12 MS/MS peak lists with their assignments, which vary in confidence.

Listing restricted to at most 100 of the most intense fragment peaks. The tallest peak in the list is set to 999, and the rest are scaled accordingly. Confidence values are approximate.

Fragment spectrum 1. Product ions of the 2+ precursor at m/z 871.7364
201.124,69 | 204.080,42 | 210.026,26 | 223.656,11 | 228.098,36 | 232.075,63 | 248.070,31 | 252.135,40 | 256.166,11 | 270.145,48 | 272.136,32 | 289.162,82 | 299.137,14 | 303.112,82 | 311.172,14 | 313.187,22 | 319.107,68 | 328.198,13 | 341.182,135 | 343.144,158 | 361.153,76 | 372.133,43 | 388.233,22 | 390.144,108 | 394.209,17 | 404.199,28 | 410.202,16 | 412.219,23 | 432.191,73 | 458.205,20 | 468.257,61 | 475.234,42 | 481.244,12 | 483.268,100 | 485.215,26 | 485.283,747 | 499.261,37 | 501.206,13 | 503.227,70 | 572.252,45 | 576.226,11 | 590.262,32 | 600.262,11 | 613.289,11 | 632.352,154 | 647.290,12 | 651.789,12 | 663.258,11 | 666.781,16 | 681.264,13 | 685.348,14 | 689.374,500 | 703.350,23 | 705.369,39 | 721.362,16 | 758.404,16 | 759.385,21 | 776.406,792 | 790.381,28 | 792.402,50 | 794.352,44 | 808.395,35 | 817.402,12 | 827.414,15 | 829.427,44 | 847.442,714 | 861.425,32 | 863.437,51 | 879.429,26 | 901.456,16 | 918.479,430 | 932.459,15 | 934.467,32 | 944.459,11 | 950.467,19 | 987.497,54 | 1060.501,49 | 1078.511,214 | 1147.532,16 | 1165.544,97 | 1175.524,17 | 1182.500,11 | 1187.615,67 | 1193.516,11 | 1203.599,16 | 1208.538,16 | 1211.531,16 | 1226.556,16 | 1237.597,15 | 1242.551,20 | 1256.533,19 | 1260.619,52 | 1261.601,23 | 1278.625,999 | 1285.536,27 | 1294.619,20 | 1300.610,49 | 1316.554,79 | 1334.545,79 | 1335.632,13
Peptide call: none found

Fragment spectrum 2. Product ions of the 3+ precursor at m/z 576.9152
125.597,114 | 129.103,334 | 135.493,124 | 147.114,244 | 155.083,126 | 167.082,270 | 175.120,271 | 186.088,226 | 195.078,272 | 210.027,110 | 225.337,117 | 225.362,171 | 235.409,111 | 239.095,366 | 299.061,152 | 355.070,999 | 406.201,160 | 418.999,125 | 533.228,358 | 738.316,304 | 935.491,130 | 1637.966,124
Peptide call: unassigned

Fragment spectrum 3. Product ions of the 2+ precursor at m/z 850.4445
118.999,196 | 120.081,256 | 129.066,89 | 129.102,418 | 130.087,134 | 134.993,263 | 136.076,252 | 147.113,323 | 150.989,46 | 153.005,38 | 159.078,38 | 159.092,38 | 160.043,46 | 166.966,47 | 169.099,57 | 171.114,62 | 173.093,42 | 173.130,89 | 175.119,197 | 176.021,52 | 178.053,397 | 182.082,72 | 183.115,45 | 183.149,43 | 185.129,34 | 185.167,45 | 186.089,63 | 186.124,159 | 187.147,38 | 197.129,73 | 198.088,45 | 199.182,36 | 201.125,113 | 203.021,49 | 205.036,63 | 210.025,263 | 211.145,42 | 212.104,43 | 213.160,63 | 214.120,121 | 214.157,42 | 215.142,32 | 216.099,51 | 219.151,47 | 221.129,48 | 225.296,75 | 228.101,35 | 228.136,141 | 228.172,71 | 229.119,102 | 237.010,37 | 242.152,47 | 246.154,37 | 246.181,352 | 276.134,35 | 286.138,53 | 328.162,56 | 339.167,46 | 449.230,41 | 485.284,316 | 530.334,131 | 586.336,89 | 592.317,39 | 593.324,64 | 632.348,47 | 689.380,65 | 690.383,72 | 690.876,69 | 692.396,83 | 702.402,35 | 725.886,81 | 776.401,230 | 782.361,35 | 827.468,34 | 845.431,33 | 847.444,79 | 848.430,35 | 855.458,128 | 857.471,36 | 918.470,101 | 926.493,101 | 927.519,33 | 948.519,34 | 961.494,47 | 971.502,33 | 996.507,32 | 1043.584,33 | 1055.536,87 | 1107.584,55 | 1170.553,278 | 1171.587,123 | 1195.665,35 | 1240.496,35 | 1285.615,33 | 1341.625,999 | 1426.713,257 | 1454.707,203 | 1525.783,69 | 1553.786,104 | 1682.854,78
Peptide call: unidentified

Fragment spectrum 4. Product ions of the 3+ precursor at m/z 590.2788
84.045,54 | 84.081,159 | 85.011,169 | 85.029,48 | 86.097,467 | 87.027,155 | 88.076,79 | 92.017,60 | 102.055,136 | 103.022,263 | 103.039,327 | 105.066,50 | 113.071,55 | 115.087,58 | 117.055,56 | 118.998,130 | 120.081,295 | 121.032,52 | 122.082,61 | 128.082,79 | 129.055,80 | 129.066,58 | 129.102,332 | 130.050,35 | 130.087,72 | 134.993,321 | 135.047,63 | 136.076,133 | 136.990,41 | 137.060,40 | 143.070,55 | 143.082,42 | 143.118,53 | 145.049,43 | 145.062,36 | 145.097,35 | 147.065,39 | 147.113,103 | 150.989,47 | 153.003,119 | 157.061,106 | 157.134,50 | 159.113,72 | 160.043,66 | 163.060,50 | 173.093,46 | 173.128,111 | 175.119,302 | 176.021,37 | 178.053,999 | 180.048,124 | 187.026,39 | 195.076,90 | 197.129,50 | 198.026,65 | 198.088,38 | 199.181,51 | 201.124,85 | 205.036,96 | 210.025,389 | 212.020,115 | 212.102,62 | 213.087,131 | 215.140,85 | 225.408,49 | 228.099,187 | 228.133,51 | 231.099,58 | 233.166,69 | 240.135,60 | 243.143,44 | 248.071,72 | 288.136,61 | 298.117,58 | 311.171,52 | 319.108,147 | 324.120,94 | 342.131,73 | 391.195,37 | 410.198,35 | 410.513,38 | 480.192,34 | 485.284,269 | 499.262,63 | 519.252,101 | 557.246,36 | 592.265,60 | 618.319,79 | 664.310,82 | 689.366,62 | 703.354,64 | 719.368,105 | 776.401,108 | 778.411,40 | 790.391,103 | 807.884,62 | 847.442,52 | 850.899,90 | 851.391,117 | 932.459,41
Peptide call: no reliable match

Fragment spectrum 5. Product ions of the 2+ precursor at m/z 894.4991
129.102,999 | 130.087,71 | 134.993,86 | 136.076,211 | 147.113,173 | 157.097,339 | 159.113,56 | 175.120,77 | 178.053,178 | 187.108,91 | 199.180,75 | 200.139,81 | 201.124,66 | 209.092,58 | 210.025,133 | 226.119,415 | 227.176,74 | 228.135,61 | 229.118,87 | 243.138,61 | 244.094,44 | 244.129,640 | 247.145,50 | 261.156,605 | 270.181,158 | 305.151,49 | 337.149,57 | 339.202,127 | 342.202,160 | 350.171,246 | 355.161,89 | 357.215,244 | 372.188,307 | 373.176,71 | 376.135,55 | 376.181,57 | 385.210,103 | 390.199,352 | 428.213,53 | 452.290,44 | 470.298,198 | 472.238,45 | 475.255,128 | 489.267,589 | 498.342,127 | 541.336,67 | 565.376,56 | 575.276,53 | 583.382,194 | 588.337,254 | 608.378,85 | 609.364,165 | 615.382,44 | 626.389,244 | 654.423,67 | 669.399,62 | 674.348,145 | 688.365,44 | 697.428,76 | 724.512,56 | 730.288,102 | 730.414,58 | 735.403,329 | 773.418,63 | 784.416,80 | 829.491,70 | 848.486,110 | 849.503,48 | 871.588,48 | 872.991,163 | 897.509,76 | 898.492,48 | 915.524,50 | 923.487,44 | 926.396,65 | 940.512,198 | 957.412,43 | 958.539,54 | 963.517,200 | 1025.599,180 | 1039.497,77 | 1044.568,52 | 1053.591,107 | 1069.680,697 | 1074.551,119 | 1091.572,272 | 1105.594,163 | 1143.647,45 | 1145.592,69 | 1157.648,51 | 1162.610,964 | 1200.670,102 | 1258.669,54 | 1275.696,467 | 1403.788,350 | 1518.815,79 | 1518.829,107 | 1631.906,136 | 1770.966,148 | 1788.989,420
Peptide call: VGLRSLGPVHRTDQPR (20%); alternatively VGLSRLGPVHRTDQPR (5%)
Identified fragments for the first candidate:
  129.102 a(2)
  157.097 b(2)
  175.120 y(1)
  270.181 b(3)
  1105.594 y(9)
  1145.592 y(10)-NH3
  1162.610 y(10)
  1258.669 y(11)-NH3
  1275.696 y(11)
  1518.829 y(13)
  1631.906 y(14)

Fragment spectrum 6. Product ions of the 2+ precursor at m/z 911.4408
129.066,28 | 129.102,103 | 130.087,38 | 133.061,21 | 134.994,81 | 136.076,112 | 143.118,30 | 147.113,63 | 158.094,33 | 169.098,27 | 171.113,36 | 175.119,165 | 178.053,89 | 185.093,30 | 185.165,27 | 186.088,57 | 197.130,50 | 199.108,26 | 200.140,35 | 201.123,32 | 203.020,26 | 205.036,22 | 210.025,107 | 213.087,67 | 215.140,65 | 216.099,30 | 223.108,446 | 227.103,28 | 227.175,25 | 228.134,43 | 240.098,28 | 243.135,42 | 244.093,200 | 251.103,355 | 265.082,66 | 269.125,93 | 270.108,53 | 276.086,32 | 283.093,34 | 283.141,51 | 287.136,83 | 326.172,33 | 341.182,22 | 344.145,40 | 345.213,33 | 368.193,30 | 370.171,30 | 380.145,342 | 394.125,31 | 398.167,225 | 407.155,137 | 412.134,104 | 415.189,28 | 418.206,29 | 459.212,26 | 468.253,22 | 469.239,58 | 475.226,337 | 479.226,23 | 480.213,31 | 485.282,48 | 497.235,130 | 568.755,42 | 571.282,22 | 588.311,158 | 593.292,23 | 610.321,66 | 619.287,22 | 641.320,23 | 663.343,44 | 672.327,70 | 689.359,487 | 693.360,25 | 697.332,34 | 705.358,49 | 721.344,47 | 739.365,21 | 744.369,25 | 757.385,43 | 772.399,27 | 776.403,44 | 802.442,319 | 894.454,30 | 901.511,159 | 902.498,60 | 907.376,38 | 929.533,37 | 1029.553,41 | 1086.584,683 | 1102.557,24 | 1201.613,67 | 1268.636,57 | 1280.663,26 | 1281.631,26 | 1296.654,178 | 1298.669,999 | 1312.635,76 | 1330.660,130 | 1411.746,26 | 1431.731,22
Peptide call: none found

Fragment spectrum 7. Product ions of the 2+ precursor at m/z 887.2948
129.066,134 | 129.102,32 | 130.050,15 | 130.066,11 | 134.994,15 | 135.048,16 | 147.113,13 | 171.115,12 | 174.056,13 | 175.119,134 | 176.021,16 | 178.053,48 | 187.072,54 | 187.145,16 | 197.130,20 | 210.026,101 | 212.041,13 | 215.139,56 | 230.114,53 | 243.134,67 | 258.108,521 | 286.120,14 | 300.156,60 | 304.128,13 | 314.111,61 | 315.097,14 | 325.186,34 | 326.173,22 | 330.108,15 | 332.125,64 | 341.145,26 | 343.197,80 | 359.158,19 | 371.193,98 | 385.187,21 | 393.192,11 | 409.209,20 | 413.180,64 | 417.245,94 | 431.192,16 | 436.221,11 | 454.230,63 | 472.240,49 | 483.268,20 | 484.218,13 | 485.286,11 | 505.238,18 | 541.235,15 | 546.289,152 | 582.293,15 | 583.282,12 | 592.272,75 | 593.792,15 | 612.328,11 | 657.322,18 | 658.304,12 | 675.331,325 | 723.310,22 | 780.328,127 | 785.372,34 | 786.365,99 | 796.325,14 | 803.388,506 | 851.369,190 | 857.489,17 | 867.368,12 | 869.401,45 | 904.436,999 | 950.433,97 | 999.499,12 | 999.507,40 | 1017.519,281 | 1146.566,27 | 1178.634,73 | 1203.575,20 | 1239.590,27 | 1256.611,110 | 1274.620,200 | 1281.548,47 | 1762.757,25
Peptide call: none found

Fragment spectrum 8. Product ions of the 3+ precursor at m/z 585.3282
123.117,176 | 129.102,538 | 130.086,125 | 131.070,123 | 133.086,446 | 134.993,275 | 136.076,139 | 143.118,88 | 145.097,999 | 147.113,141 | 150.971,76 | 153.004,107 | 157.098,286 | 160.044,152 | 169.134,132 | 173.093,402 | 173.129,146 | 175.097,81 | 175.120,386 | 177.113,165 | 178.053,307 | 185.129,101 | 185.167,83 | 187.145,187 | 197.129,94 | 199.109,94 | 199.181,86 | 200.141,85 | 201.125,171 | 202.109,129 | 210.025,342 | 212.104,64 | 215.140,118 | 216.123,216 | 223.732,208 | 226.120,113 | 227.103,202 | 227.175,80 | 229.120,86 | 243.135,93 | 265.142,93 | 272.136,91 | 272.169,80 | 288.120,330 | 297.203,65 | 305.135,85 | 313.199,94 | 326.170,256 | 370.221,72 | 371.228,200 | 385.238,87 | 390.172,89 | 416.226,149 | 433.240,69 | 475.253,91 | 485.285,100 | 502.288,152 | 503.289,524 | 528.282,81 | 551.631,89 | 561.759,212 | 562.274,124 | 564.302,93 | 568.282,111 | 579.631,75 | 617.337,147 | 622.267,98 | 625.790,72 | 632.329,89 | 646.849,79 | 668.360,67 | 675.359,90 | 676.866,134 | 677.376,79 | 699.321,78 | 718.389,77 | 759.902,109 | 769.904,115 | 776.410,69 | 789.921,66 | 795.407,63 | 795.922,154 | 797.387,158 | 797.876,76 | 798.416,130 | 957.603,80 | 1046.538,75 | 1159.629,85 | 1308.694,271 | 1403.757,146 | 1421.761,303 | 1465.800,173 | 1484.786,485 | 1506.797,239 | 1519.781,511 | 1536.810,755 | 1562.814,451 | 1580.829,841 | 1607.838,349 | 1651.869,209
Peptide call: unidentified

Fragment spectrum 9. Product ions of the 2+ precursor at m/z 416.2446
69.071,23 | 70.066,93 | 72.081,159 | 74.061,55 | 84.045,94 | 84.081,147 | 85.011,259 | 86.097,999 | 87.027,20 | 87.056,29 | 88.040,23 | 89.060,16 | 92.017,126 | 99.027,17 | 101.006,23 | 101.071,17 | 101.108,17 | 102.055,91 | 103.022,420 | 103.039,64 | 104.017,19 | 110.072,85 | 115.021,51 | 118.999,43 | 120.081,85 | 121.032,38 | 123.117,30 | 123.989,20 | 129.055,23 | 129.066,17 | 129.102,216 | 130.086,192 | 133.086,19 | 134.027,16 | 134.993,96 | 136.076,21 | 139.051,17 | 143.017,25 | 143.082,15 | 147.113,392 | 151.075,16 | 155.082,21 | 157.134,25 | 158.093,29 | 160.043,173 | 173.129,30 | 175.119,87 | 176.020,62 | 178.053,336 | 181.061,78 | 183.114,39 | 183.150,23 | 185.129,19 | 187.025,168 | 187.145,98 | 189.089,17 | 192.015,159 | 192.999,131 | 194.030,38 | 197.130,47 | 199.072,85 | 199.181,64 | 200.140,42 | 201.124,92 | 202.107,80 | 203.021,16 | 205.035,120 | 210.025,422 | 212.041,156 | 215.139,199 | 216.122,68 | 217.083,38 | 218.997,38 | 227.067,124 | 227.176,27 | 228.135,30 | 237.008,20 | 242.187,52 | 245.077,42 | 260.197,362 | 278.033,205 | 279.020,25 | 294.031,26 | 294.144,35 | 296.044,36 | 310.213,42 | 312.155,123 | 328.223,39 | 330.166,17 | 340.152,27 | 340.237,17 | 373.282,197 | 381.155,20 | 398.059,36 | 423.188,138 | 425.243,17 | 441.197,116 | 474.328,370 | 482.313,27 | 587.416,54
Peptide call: EDITLLK (85%)
Elemental formula: C37H66N8O13; Source protein: ATP-dependent 6-phosphofructokinase subunit alpha (PFK1, P16861); Organism: Saccharomyces cerevisiae
Identified fragments:
  74.061 imm. T
  84.045 imm. E-H2O
  84.081 imm. K-NH3
  86.097 imm. L/I
  88.040 imm. D
  101.108 imm. K
  102.055 a(1)
  129.102 y(1)-H2O
  130.086 y(1)-NH3
  147.113 y(1)
  217.083 a(2)
  227.067 b(2)-H2O
  242.187 y(2)-H2O
  245.077 b(2)
  260.197 y(2)
  310.213 internal-ITL-H2O
  328.223 internal-ITL
  330.166 a(3)
  340.152 b(3)-H2O
  373.282 y(3)
  441.197 b(4)-H2O
  474.328 y(4)
  587.416 y(5)

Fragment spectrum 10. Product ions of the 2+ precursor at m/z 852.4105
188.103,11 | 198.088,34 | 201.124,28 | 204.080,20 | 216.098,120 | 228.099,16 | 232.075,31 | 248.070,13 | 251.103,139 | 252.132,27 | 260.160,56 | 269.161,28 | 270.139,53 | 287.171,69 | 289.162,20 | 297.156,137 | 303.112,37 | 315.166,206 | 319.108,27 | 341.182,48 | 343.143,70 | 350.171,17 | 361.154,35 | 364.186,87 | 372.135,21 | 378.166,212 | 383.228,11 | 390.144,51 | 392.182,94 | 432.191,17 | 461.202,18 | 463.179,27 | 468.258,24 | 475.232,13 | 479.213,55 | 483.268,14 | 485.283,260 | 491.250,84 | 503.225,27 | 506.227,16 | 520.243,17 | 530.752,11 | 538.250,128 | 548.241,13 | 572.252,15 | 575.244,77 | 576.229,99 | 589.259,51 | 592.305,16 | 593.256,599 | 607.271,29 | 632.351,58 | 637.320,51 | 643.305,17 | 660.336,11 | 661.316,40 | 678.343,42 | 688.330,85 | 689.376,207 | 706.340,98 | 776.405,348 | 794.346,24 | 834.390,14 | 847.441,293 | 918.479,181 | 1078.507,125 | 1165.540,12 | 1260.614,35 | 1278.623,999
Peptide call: unknown

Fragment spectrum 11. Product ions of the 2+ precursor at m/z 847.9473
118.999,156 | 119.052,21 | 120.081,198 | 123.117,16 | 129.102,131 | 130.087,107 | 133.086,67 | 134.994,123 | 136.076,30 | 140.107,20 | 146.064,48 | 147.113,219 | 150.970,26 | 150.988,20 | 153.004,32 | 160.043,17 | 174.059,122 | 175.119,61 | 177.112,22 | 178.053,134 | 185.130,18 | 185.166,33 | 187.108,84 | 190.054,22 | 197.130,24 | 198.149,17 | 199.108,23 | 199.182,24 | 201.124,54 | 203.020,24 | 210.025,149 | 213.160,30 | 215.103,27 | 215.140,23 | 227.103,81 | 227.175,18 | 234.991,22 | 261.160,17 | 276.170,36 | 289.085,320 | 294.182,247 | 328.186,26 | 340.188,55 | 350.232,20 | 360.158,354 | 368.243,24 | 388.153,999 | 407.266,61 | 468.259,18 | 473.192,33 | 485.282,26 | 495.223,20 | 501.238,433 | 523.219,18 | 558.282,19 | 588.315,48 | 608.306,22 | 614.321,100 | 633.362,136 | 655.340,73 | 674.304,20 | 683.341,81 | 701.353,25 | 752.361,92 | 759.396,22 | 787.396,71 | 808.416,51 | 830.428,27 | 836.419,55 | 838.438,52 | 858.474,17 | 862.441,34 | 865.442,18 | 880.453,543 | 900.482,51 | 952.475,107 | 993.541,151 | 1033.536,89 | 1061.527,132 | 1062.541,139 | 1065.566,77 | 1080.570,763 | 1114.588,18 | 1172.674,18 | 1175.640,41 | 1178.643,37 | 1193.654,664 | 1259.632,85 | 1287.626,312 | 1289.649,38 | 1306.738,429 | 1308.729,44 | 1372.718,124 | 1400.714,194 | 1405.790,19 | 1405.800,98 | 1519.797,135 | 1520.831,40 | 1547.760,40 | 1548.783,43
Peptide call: NLHHLSLPQEEHLK (45%)
Identified fragments:
  129.102 y(1)-H2O
  130.087 y(1)-NH3
  147.113 y(1)
  655.340 y(5)
  862.441 y(7)-H2O
  880.453 y(7)
  993.541 y(8)
  1080.570 y(9)
  1175.640 y(10)-H2O
  1193.654 y(10)
  1548.783 b(13)

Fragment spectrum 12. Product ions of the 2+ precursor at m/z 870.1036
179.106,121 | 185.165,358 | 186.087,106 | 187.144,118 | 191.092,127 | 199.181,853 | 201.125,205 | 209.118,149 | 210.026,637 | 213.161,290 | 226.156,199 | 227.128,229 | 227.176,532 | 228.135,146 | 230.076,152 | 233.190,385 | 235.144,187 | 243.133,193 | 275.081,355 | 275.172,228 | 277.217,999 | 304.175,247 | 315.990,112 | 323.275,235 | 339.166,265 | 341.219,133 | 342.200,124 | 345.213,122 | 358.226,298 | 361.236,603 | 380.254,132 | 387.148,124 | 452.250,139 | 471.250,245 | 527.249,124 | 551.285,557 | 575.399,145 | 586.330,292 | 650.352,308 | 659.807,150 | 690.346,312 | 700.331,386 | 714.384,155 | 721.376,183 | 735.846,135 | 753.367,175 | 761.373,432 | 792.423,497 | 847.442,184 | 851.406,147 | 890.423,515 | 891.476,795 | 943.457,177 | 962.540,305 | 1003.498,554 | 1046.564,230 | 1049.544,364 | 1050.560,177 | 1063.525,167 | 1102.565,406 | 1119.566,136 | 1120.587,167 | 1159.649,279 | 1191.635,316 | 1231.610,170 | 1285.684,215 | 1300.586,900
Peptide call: unknown

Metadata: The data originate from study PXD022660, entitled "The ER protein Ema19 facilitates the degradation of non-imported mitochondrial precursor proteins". Organisms in this study: Chlamydomonas reinhardtii and Saccharomyces cerevisiae. Digestion was done with trypsin. Analysis was carried out on Q Exactive HF. Fragments with a clear isotope pattern were recalculated as singly charged ions.